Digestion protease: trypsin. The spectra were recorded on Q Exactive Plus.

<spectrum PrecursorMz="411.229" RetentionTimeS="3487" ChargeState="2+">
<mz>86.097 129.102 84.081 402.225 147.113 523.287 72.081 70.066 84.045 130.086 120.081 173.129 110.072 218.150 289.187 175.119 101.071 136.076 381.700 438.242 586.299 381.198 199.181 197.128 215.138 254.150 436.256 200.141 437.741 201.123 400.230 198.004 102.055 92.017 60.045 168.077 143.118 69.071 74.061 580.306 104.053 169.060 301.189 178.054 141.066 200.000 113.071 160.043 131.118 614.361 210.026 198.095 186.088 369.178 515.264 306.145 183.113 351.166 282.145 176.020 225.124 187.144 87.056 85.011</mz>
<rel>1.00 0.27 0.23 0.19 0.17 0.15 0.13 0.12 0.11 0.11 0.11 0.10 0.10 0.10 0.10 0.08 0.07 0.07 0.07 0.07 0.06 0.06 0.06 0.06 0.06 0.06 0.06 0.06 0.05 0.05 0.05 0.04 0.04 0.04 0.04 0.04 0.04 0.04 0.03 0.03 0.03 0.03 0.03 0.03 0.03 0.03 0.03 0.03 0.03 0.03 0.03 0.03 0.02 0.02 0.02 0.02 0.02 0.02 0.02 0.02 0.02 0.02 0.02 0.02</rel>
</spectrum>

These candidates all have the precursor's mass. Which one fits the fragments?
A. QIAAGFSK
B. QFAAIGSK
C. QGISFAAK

The answer is C. Totals of matched b and y ions: 3 for A, 1 for B and 6 for C.

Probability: 0.99
Ion assignments:
- y1, 147.113
- y2, 218.150
- y3, 289.187
- y4, 436.256
- y5, 523.287
- b2, 186.088
- y1-H2O, 129.102
- y1-NH3, 130.086
- y2-H2O, 200.141
- y2-NH3, 201.123
- b2-H2O, 168.077
- b2-NH3, 169.060
- b3-NH3, 282.145
- b4-NH3, 369.178
- b5-H2O, 515.264
- b6-H2O, 586.299
- a1, 101.071
- p-H2O++, 402.225
- int(SFA), 306.145
- imm(S), 60.045
- imm(Q-NH3), 84.045
- imm(K-NH3), 84.081
- imm(L/I), 86.097
- imm(F), 120.081